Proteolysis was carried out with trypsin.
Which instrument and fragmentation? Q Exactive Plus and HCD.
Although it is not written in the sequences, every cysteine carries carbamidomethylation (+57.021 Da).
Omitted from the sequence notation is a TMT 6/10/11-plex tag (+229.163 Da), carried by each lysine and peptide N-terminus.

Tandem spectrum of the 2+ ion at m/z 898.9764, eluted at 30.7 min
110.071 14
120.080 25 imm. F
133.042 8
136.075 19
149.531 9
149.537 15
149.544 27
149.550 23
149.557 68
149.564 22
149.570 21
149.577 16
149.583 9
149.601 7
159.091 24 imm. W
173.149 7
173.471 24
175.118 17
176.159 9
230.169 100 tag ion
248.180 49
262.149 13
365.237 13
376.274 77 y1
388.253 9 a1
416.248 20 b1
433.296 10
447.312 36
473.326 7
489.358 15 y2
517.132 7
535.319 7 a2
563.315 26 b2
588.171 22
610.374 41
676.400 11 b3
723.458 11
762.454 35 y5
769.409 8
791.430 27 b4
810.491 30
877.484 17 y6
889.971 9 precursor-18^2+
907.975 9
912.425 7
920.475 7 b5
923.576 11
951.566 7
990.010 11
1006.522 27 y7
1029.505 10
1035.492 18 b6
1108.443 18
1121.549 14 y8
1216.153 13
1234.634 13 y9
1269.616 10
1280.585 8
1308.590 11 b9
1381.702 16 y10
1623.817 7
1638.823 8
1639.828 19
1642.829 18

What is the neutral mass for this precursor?
1795.938 Da, the result of (m/z minus 1.00728) times 2.

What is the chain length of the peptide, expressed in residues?
The peptide is 11 residues long.

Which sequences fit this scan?
WFIDEDSGELK (secure, 99%)

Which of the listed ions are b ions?
b1, b2, b3, b4, b5, b6 and b9.

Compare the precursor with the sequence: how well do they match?
Expected m/z 898.9772; deviation -0.9 ppm.

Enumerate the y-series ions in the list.
y1, y2, y5, y6, y7, y8, y9 and y10.